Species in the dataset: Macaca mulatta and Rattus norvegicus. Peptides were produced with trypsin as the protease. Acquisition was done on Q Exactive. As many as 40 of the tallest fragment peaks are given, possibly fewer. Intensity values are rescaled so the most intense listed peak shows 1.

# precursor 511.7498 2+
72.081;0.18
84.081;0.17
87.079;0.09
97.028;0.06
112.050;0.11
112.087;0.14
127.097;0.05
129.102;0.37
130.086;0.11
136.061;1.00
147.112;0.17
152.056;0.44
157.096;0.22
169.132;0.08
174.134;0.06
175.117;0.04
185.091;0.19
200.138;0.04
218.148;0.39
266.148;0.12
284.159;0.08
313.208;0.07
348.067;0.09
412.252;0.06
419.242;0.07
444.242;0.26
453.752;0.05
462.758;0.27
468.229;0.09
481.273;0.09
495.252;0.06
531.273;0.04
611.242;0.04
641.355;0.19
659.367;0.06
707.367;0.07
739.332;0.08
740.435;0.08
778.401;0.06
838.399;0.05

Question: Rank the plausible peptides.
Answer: SPVKS(ph)PEAK - confident, 99%

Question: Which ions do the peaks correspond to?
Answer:
| m/z | ion |
|---|---|
| 72.081 | imm(V) |
| 84.081 | imm(K-NH3) |
| 129.102 | y1-H2O |
| 130.086 | y1-NH3 |
| 147.112 | y1 |
| 157.096 | a2 |
| 185.091 | b2 |
| 200.138 | y2-H2O |
| 218.148 | y2 |
| 266.148 | b3-H2O |
| 284.159 | b3 |
| 412.252 | b4 |
| 419.242 | y8-H3PO4^2 |
| 444.242 | y4 |
| 462.758 | precursor-H3PO4^2 |
| 468.229 | y8^2 |
| 481.273 | b5-H3PO4 |
| 611.242 | y5 |
| 641.355 | y6-H3PO4 |
| 707.367 | b7-H3PO4 |
| 739.332 | y6 |
| 778.401 | b8-H3PO4 |
| 838.399 | y7 |

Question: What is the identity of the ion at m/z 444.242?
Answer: The ion observed at m/z 444.242 is y4. It represents the last 4 residues (PEAK), charge 1+.

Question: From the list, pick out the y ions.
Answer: y1, y2, y4, y5, y6, y7 and y8.